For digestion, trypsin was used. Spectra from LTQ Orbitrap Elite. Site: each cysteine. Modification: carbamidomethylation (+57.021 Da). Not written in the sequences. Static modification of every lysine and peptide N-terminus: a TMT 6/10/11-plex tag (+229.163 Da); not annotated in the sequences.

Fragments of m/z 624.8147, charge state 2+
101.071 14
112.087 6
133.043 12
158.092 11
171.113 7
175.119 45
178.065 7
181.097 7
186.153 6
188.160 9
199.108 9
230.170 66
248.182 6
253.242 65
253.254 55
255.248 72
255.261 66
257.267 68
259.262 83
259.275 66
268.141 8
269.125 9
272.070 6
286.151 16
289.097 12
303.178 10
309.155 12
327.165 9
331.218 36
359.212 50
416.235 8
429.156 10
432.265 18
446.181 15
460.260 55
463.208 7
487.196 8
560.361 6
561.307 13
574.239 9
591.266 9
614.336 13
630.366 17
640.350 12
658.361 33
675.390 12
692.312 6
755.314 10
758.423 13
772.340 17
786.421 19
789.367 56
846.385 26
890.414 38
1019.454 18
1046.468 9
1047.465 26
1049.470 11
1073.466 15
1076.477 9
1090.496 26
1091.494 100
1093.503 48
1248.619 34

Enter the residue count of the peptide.
The peptide has 8 residues.

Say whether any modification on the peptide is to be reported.
No, none to report.

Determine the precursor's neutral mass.
The m/z less the proton mass (1.00728), all multiplied by 2, is 1247.615 Da.

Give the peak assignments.
immonium Q (101.071) | immonium R-NH3 (112.087) | immonium C(cam) (133.043) | y(1)-NH3 (158.092) | y(1) (175.119) | intact tag (230.170) | y(2)-NH3 (286.151) | y(2) (303.178) | internal-PTQ-H2O (309.155) | internal-PTQ (327.165) | a(1) (331.218) | b(1) (359.212) | a(2) (432.265) | y(3)-NH3 (446.181) | b(2) (460.260) | y(3) (463.208) | internal-PTQC (487.196) | y(4)-NH3 (574.239) | y(4) (591.266) | a(4) (630.366) | b(4)-H2O (640.350) | b(4) (658.361) | y(5) (692.312) | a(5) (758.423) | y(6)-NH3 (772.340) | b(5) (786.421) | y(6) (789.367) | y(7) (890.414) | p (1248.619)

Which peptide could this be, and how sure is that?
ETPTQCQR - 99%

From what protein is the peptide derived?
Small ribosomal subunit protein mS23 (MGAL_10B072949, A0A8B6FKK6), residues 91 to 98; the same sequence is also encoded elsewhere (other genes: 1).

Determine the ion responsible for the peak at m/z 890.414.
At m/z 890.414: y(7), corresponding to the last 7 residues (TPTQCQR), charge 1+.